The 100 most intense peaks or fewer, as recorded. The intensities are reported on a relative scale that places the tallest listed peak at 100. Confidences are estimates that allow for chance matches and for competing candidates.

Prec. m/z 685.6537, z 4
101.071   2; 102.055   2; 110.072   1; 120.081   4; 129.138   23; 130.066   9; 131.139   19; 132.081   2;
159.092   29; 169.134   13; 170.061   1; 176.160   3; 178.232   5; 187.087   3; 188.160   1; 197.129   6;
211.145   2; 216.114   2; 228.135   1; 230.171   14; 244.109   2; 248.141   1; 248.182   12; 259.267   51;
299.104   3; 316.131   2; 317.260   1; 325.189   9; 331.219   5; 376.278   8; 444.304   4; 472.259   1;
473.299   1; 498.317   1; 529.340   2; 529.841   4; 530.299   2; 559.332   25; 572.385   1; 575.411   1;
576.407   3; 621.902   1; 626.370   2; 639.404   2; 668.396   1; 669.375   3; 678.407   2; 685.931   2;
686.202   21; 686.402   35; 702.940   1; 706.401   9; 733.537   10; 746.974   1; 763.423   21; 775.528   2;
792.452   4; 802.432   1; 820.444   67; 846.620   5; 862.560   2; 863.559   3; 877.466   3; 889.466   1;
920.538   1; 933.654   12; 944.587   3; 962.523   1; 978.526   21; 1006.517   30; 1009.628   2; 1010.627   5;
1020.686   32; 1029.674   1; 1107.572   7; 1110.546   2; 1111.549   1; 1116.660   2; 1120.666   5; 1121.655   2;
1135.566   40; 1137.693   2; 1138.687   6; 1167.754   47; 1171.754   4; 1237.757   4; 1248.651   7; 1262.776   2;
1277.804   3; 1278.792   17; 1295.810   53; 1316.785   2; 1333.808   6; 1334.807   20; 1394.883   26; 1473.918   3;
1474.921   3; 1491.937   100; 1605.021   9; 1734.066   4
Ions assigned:
  101.071 immonium Q
  102.055 immonium E
  120.081 immonium F
  129.138 reporter ion
  131.139 reporter ion
  159.092 immonium W
  169.134 internal PV-CO
  197.129 internal PV
  211.145 internal LP
  216.114 internal GW-CO
  228.135 internal VQ
  230.171 intact tag
  244.109 internal GW
  316.131 internal WE
  325.189 internal PVQ
  331.219 b1
  376.278 y1
  444.304 b2
  472.259 internal PVQF
  559.332 b3
  639.404 y7-H2O(2+)
  678.407 a4
  706.401 b4
  733.537 y2
  763.423 b5
  792.452 a6
  802.432 b6-H2O
  820.444 b6
  846.620 y3
  933.654 y4
  978.526 a7
  1006.517 b7
  1020.686 y5
  1107.572 a8
  1135.566 b8
  1167.754 y6
  1248.651 b9
  1277.804 y7-H2O
  1278.792 y7-NH3
  1295.810 y7
  1394.883 y8
  1473.918 y9-H2O
  1474.921 y9-H2O+i
  1491.937 y9
  1605.021 y10
  1734.066 y11
Proposed sequence: (tmt)-TIDFGGWELPVQFSSIK(tmt)K(tmt) (strong, 90%)
Modified residues: a TMT 6/10/11-plex tag on the N-terminus, a TMT 6/10/11-plex tag on K17 and a TMT 6/10/11-plex tag on K18; Molecular formula: C121[13C]12H206N25[15N]3O33; Calculated mass: 2738.5616 Da; Matched intensity: 73%; Backbone bonds with an ion: 17 of 17; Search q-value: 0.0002; Protein's organism: Bacillus subtilis

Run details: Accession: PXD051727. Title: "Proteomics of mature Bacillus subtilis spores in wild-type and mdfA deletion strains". Sample from Bacillus subtilis PY79. Sample details: strain: PY79; material: mature spores; extract: high pH reversed-phase peptide fraction; fraction: 8. Proteolysis: trypsin. Mass spectrometer used: Orbitrap Fusion.